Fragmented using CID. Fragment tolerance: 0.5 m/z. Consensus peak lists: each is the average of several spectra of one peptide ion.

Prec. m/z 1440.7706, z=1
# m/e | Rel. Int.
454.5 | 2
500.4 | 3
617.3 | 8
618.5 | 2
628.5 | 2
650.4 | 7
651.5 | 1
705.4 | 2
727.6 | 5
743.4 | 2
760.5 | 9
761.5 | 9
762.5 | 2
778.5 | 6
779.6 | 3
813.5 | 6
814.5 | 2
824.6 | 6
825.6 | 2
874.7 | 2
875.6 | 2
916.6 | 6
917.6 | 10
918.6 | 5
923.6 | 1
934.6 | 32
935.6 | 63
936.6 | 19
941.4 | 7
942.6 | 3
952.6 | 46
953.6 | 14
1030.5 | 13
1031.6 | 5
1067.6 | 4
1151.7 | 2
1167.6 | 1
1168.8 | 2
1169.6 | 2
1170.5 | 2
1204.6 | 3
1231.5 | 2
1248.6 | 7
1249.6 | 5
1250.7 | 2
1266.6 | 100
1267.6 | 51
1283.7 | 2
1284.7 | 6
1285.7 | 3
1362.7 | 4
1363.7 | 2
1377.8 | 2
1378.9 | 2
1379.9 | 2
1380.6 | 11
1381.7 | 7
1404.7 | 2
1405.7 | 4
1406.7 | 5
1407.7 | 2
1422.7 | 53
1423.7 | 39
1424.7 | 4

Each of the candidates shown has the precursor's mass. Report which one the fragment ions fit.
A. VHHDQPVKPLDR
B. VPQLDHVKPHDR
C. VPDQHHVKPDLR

Option A.

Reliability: 0.99
Marked peaks:
* 1266.6 = b11
* 935.6 = y8-NH3
* 1422.7 = parent-H2O
* 1267.6 = b11 isotope
* 952.6 = y8
* 934.6 = y8-H2O
* 936.6 = y8-NH3 isotope
* 953.6 = y8 isotope
* 617.3 = b5